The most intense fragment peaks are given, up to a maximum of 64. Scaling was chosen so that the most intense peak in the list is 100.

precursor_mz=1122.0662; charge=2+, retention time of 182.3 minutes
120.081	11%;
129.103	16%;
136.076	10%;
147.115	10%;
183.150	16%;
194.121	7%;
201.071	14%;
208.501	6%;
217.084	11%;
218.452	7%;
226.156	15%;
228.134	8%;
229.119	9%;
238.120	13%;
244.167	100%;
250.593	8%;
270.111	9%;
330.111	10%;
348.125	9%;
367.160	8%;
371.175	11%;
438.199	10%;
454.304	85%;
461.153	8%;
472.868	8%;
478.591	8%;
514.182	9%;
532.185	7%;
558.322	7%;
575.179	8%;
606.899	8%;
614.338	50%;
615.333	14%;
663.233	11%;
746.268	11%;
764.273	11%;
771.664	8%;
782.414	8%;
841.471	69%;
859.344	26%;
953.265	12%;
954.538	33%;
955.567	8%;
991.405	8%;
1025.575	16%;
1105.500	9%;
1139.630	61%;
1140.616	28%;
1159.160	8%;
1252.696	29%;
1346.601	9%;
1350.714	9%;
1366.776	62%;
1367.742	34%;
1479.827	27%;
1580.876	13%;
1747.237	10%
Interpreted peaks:
  129.103 y1-H2O+
  147.115 y1+
  201.071 b2-H2O+
  217.084 internal-SE
  226.156 y2-H2O+
  228.134 internal-LN
  244.167 y2+
  330.111 b3-H2O+
  348.125 b3+
  371.175 internal-LC[Carbamidomethyl]P
  454.304 y4+
  461.153 internal-SEED
  614.338 y5+
  663.233 b6+
  746.268 b7-H2O+
  764.273 b7+
  841.471 y7+
  859.344 b8-H2O+
  954.538 y8+
  991.405 b9+
  1025.575 y9+
  1139.630 y10+
  1252.696 y11+
  1366.776 y12+
  1479.827 y13+
  1580.876 y14+
Proposed sequence: MSEEDATLNLNAINLC[Carbamidomethyl]PLPK, almost certain, 99%
Calculated mass: 2242.0974 Da; Error: +9.1 ppm; Intensity explained: 69%; Bond coverage: 13 of 19; Protein's organism: Homo sapiens; Observed mass: 2242.118 Da

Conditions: Organism: Homo sapiens. Experimental condition: method: Q Exactive, LC-MS/MS. Precursor fragmentation: HCD.